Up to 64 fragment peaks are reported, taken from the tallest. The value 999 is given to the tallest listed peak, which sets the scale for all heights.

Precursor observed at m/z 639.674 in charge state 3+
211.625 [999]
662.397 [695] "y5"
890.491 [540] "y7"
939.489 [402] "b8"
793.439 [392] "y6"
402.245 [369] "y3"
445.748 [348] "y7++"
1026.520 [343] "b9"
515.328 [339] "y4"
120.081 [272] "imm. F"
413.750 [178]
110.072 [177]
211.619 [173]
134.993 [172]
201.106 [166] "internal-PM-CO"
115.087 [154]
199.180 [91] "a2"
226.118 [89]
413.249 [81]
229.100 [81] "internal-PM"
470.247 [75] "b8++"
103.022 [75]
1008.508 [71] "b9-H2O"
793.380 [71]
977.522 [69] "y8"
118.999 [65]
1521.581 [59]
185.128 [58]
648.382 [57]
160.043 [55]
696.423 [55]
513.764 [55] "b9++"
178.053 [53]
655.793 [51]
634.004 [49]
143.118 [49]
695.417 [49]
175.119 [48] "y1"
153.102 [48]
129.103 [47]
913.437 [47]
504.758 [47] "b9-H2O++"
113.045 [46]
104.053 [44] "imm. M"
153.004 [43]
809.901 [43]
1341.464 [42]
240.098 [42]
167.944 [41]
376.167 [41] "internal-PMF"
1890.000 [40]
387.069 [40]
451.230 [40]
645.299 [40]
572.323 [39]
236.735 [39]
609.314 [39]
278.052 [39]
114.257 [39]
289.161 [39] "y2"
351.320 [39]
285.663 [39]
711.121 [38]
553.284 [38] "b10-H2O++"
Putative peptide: IIRQEPSDSPMFIINR at M+1
Confidence in the match: good, 90%
Alternative assignments: nothing close
Elemental formula: C84H138N24O25S; Calculated monoisotopic mass: 1914.9986 Da; Measured neutral mass: 1916.000 Da (M+1 peak); Order taken from the database: I1-D8

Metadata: The sample is from Homo sapiens. Sample details: strain: U2OS; material: cells; extract: SUMO-modified peptides enriched; method: Q Exactive HF, unfractionated; fraction: unfractionated. Enzyme used for proteolysis: trypsin. Fragmented using HCD.